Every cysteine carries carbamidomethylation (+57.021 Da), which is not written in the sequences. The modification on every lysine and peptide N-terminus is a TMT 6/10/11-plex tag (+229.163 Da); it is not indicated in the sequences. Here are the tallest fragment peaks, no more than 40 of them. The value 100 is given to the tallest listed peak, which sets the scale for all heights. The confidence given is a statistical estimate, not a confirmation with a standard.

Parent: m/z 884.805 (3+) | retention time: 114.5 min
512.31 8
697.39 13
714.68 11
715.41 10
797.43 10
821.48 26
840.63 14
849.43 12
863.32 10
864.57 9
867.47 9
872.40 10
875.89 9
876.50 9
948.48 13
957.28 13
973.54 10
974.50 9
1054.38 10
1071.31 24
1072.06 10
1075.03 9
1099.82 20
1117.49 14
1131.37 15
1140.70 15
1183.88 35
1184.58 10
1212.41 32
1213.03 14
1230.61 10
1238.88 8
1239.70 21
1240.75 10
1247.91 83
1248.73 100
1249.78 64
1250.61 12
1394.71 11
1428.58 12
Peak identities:
b4	512.31
y20^3+ or y13^2+	714.68
b7	797.43
y15^2+	821.48
b16^2+	840.63
y16^2+	872.40
y18^2+	957.28
y8	973.54
b21^2+	1054.38
y20^2+	1071.31
y21^2+	1099.82
y23^2+	1183.88
b13	1394.71
y13	1428.58
Assignment: GPAGPMGLTGRP[Oxidation]GPMGP[Oxidation]P[Oxidation]GSGGLK (30%)
Measured neutral mass: 2651.393 Da

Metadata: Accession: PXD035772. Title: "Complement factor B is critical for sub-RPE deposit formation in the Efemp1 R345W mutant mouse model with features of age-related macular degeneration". Material from Mus musculus was analysed. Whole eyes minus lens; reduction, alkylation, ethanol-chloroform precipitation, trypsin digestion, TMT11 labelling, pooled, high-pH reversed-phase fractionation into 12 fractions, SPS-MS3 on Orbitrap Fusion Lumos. Proteolytic enzyme: trypsin. These are CID spectra acquired on Orbitrap Fusion Lumos. MS2 resolution: low (0.5 m/z tolerance).